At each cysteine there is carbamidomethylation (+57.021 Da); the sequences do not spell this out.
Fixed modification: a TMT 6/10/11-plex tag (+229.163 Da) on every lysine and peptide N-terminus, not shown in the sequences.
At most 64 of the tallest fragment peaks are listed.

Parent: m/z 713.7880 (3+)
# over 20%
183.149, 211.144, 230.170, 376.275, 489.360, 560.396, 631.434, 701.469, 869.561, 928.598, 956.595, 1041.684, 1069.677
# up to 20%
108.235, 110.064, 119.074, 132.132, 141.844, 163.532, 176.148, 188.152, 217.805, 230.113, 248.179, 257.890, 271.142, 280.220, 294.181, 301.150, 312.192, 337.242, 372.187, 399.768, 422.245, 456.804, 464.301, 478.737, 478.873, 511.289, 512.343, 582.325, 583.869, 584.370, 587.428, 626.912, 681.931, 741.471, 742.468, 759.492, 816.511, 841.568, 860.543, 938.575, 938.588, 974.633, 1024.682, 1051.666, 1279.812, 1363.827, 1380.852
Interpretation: KNPASLPLTQAALK, near certain, 99%
Molecular formula: C89[13C]12H174N21[15N]3O25 | Theoretical neutral mass: 2138.3396 Da | Precursor mass error: +1.2 ppm | Matched intensity: 89% | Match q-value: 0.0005 | Protein: Treacle protein (TCOF1, Q13428) | Location: 1065-1078
Fragment annotation: y(1) (376.275) | y(2) (489.360) | y(3) (560.396) | y(4) (631.434) | y(5) (759.492) | y(6) (860.543) | b(1) (587.428) | b(2) (701.469) | b(3)^2 (399.768) | b(4) (869.561) | b(5) (956.595) | b(6) (1069.677) | b(7)^2 (583.869) | b(8) (1279.812) | b(9) (1380.852) | y(5)-NH3 (742.468) | b(5)-H2O (938.588) | b(6)-H2O (1051.666) | b(9)-NH3 (1363.827) | b(9)-H2O^2 (681.931) | a(4) (841.568) | a(5) (928.598) | a(6) (1041.684) | internal-LP-CO (183.149) | internal-LP (211.144) | internal-TQ (230.113) | internal-QAA (271.142) | internal-PLT-H2O (294.181) | internal-TQA (301.150) | internal-PLT (312.192) | internal-TQAA (372.187) | internal-PLTQA (511.289) | internal-PLTQAA (582.325) | intact tag (230.170)

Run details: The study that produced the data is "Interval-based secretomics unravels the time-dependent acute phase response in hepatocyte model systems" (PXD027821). The sample was prepared from Homo sapiens. Sample details: material: secretome (cell culture supernatant). The digestion used trypsin. Tandem mass spectra were obtained on Q Exactive.